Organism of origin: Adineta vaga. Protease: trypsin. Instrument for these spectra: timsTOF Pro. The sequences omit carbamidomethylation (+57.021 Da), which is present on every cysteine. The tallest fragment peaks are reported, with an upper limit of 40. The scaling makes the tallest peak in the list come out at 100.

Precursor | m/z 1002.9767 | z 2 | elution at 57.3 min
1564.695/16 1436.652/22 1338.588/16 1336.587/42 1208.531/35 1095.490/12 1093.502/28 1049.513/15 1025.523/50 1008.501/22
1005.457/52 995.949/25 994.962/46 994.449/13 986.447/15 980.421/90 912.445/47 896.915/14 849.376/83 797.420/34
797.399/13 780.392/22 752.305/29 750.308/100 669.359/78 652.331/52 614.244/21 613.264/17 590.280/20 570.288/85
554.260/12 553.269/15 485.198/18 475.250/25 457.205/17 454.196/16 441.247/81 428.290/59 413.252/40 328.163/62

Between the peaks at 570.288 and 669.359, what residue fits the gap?
Peak-to-peak difference 99.071; matches valine (V), residue mass 99.068.

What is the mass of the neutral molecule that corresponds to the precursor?
The value is 2003.939 Da, the product of (m/z − 1.00728) and 2.

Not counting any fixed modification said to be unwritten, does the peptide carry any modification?
No modifications to list.

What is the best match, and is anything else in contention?
1. VNNIEVQDIMVCDEAQK (confidence 99%)

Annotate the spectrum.
475.250 is y4; 590.280 is y5; 750.308 is y6; 849.376 is y7; 980.421 is y8; 1093.502 is y9; 1208.531 is y10; 1336.587 is y11; 1564.695 is y13; 328.163 is b3; 441.247 is b4; 570.288 is b5; 669.359 is b6; 797.420 is b7; 912.445 is b8; 1025.523 is b9; 553.269 is b5-NH3; 652.331 is b6-NH3; 780.392 is b7-NH3; 1008.501 is b9-NH3; 413.252 is a4; 994.449 is precursor-NH3^2

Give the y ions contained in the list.
y4, y5, y6, y7, y8, y9, y10, y11 and y13.

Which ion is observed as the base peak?
For m/z 750.308, the assignment is y6: the last 6 residues (CDEAQK), charge 1+.